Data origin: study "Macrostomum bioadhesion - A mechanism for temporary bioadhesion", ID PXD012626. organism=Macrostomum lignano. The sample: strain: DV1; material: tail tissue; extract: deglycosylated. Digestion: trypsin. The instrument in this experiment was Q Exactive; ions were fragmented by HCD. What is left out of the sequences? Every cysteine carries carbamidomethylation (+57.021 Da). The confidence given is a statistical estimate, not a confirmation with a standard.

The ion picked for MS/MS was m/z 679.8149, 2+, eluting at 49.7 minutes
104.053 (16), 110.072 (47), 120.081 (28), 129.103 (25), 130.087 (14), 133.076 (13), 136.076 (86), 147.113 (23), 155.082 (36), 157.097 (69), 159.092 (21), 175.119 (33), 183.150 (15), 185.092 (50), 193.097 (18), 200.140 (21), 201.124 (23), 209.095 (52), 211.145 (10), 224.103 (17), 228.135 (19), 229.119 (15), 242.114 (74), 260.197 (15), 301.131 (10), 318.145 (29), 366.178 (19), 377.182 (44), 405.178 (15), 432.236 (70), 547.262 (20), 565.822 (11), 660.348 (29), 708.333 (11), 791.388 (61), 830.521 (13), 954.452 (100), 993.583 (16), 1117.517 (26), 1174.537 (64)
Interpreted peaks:
- y1, 175.12
- y3, 432.24
- y4, 547.26
- y5, 660.35
- y6, 791.39
- y7, 954.45
- y8, 1117.52
- y9, 1174.54
- b2, 185.09
- b3, 242.11
- b4, 405.18
- b3-H2O, 224.10
- a2, 157.10
- a4, 377.18
- internal PG, 155.08
- internal ID-CO, 201.12
- internal ID, 229.12
- internal PGY, 318.15
- M immonium, 104.05
- Y immonium, 136.08
- W immonium, 159.09
Proposed peptide: SPGYYMIDAWR (prob. 99%)
Mods: none | Elemental formula: C63H87N15O17S | Theoretical neutral mass: 1357.6125 Da | Mass error: +2.0 ppm | Matched intensity: 70% | Backbone bonds with an ion: 8 of 10 | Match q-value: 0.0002 | Neutral mass: 1357.615 Da